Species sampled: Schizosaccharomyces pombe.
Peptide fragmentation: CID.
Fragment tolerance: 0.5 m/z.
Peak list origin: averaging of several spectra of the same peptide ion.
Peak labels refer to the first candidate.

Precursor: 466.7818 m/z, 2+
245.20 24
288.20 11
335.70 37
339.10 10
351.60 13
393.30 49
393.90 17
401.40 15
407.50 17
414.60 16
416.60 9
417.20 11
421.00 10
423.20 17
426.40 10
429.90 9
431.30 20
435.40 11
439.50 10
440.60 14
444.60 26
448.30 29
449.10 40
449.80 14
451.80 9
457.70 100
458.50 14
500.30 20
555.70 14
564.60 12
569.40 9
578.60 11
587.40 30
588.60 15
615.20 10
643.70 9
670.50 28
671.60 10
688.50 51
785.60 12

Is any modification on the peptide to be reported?
No, nothing to report.

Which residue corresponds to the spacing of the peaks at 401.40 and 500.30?
The residue mass of valine (V) is 99.07, which matches the gap of 98.90.

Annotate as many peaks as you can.
288.20: y2+ +LR
401.40: y3+ +L
500.30: y4+ +V
587.40: y5+ +S
688.50: y6+ +T
785.60: y7+ +P
393.30: y7++
245.20: b2+ +FP
569.40: y5-H2O+
670.50: y6-H2O+
457.70: precursor-H2O++
588.60: y5+ isotope
671.60: y6-H2O+ isotope

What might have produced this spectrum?
FPTSVLLR
Probability: 0.99
Competing matches: none in contention